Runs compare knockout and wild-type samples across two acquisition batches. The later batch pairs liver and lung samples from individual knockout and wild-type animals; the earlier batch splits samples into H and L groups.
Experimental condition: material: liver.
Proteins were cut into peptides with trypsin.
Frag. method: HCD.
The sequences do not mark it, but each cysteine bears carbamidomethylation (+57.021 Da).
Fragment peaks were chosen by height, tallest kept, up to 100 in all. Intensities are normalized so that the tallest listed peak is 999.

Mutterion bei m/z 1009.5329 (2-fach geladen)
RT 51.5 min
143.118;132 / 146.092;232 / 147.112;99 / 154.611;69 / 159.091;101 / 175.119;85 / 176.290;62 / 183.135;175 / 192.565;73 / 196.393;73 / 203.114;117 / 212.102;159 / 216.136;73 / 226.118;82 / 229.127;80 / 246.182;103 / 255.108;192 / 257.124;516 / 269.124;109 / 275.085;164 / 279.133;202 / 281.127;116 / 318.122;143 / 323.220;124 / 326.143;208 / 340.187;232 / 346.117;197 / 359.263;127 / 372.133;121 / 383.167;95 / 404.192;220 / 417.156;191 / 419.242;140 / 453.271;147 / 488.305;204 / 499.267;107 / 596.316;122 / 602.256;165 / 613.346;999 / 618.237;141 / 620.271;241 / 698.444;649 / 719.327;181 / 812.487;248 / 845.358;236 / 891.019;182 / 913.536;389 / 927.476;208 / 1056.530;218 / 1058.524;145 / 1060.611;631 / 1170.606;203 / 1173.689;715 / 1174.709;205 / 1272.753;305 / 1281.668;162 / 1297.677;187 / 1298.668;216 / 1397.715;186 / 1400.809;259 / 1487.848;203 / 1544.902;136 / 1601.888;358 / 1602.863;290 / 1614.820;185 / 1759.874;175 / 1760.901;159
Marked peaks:
* 147.112 = y1
* 246.182 = y2
* 318.122 = a4
* 340.187 = int. PLE
* 346.117 = b4
* 359.263 = y3
* 417.156 = b5
* 453.271 = int. PLEI
* 488.305 = y4
* 618.237 = b8
* 698.444 = y6
* 812.487 = y7
* 845.358 = b10
* 913.536 = y8
* 1060.611 = y9
* 1173.689 = y10
* 1272.753 = y11
* 1400.809 = y12
* 1487.848 = y13
* 1601.888 = y15
Likeliest peptide: AGGCAGGSQVIFTNPLEIVK
Confidence in the match: strong
Mods: only the fixed ones
Elemental formula: C88H144N24O28S
Error: +10.4 ppm
Neutral mass: 2017.051 Da
Order not fixed by the main ion series: A1-C4, P15-L16